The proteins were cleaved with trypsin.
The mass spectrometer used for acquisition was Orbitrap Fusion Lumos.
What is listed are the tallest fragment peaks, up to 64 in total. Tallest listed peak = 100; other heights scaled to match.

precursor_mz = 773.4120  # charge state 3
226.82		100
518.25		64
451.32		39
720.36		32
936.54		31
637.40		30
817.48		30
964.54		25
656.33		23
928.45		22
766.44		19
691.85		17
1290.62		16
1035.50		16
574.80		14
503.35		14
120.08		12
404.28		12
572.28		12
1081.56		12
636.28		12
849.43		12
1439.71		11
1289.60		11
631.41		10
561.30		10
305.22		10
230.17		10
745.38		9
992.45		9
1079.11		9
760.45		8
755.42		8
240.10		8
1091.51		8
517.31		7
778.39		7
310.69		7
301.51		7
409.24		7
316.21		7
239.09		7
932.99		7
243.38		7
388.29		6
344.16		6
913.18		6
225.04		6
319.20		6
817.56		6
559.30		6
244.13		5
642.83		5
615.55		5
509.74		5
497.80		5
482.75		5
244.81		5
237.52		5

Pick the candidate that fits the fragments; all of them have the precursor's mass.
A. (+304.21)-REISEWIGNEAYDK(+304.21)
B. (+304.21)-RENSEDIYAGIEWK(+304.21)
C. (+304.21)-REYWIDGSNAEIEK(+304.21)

B, namely (+304.21)-RENSEDIYAGIEWK(+304.21).

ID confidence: 99%
Identified fragments: intact tag 305.22, y2-NH3(2+) 310.69, y2(2+) 319.20, y1 451.32, b6-NH3(2+) 509.74, b6(2+) 518.25, b7(2+) 574.80, y2 637.40, b8(2+) 656.33, b9(2+) 691.85, b10(2+) 720.36, y3 766.44, y5 936.54, b6 1035.50, b10 1439.71